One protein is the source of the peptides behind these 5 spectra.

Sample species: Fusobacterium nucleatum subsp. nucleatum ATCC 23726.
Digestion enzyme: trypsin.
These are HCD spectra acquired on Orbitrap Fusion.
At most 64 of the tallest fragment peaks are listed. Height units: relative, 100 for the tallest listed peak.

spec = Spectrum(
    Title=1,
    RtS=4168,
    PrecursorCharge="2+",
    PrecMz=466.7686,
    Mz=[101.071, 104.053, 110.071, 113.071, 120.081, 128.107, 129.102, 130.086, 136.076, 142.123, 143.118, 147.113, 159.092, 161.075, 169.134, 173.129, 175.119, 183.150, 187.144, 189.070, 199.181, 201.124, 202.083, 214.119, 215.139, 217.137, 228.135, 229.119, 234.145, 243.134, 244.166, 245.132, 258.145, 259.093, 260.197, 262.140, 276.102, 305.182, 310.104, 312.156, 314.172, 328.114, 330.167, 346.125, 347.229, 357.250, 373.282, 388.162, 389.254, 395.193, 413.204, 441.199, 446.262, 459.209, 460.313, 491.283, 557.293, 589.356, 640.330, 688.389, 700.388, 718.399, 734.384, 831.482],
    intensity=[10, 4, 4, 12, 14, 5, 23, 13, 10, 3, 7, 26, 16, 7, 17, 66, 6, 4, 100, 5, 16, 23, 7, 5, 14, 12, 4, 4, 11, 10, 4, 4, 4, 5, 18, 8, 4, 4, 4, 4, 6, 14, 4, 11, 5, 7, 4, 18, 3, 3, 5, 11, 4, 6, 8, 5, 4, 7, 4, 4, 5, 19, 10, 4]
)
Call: TLEESLLK (99%)
Peak identities:
129.102	y1-18
130.086	y1-17
147.113	y1
187.144	a2
215.139	b2
260.197	y2
312.156	int. ESL-18
328.114	int. EES-18
330.167	int. ESL
346.125	int. EES
373.282	y3
459.209	int. LEES
460.313	y4
589.356	y5
700.388	y6-18
718.399	y6
831.482	y7

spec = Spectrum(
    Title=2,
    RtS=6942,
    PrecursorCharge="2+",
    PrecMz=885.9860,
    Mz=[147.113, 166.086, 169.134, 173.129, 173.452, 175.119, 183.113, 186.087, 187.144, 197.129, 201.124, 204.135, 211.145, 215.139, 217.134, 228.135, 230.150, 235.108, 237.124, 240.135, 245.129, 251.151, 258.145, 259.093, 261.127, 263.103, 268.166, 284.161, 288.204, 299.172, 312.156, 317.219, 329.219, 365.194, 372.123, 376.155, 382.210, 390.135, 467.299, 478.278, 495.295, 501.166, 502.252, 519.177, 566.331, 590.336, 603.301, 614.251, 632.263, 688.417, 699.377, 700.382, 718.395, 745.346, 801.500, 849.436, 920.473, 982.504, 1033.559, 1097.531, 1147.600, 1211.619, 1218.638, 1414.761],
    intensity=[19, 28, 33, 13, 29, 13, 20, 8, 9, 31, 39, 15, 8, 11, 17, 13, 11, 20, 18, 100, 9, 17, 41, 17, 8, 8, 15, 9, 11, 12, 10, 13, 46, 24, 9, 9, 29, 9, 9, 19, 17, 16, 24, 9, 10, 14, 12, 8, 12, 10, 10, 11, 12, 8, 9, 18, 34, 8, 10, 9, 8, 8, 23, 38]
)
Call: VTGVPVANIAMQC[Carbamidomethyl]ILGK (99%)
Peak identities:
147.113	y1
173.129	a2
183.113	b2-18
201.124	b2
204.135	y2
230.150	a3
240.135	b3-18
258.145	b3
268.166	int. PVA
299.172	int. ANI
317.219	y3
382.210	int. PVAN
495.295	int. PVANI
566.331	int. PVANIA
590.336	y5
718.395	y6
849.436	y7
920.473	y8
1033.559	y9
1147.600	y10
1218.638	y11
1414.761	y13
Another precursor seems to contribute: IHNIPLIM[Oxidation]IDIPFSNTVDTPEEK, charge 3, m/z 884.79; its peaks: b2 251.151, b3 365.194, b4 478.278, y4 502.252, y5 603.301, b6 688.417, b7 801.500

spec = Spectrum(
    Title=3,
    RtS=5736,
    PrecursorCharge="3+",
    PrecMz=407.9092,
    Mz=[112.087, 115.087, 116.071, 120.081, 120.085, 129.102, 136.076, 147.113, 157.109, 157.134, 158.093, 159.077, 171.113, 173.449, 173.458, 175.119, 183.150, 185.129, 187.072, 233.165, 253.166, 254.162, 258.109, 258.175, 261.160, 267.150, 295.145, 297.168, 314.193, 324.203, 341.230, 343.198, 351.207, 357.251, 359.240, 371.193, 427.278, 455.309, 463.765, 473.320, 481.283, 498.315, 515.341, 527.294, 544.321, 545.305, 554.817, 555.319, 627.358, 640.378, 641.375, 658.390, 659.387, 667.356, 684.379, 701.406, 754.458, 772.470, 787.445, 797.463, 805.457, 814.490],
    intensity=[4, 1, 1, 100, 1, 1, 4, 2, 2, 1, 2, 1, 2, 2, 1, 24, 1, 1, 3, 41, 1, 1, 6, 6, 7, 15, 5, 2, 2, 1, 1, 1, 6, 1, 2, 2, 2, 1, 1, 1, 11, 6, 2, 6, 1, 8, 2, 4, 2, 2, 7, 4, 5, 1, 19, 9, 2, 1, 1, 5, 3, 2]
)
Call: LFFIGEALRR (99%)
Peak identities:
112.087	imm. R-17
120.081	imm. F
157.109	y1-18
157.134	int. AL-28
158.093	y1-17
159.077	int. GE-28
171.113	int. IG
175.119	y1
185.129	int. AL
187.072	int. GE
233.165	a2
258.109	int. GEA
258.175	y4^2
261.160	b2
267.150	int. FF-28
295.145	int. FF
314.193	y2-17
341.230	int. ALR
351.207	y6^2
371.193	int. IGEA
427.278	y3-17
481.283	y8^2
498.315	y4-17
515.341	y4
554.817	y9^2
627.358	y5-17
684.379	y6-17
701.406	y6
797.463	y7-17
814.490	y7

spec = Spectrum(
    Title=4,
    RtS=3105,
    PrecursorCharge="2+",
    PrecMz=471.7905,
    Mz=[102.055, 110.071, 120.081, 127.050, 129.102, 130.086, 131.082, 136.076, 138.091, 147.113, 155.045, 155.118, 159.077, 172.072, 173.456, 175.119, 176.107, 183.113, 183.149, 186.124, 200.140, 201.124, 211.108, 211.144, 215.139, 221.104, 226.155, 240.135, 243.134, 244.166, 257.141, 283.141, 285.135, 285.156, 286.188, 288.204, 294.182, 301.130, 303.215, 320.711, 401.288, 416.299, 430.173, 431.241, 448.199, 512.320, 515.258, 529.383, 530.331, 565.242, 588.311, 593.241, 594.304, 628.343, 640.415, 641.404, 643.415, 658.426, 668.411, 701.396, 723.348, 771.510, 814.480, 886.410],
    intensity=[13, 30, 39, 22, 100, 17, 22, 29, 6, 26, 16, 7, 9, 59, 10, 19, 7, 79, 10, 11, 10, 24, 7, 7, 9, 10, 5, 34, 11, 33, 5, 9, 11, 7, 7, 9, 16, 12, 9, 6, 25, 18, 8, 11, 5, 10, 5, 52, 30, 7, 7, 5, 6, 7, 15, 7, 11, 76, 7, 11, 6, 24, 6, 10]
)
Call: GNIELLRK (99%)
Peak identities:
102.055	imm. E
129.102	y1-18
130.086	y1-17
147.113	y1
155.045	b2-17
172.072	b2
285.156	b3
286.188	y2-17
303.215	y2
320.711	y5-18^2
416.299	y3
512.320	int. ELLR
529.383	y4
640.415	y5-18
641.404	y5-17
658.426	y5
771.510	y6

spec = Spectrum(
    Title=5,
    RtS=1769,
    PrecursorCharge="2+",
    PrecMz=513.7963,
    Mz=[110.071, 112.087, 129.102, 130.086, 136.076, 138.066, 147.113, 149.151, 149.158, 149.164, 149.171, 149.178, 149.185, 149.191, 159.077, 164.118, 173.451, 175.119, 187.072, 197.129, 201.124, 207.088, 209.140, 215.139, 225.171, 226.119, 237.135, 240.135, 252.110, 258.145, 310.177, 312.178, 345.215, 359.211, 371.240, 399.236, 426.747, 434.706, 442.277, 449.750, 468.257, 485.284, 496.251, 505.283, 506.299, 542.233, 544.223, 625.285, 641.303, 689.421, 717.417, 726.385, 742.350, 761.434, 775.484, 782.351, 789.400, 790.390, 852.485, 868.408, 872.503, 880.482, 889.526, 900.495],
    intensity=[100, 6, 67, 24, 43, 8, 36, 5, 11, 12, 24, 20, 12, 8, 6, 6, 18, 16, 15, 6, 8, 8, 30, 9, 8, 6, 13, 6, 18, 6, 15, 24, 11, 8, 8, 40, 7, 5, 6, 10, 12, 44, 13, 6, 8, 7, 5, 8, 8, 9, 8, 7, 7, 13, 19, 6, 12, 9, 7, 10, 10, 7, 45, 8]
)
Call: HNIRPVYK (99%)
Peak identities:
110.071	imm. H
112.087	imm. R-17
129.102	y1-18
130.086	y1-17
136.076	imm. Y
147.113	y1
252.110	b2
310.177	y2
359.211	b6^2
505.283	p-17^2
506.299	y4
689.421	a6
717.417	b6
775.484	y6
852.485	a7
872.503	y7-17
880.482	b7
889.526	y7

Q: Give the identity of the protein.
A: Carbamoyl phosphate synthase large chain (carB, Q8RG86).

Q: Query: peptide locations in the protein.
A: TLEESLLK (388-395), LFFIGEALRR (432-441), GNIELLRK (477-484), HNIRPVYK (513-520), VTGVPVANIAMQCILGK (847-863).

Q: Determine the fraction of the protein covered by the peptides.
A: covered=51; length=1058 residues; coverage=5%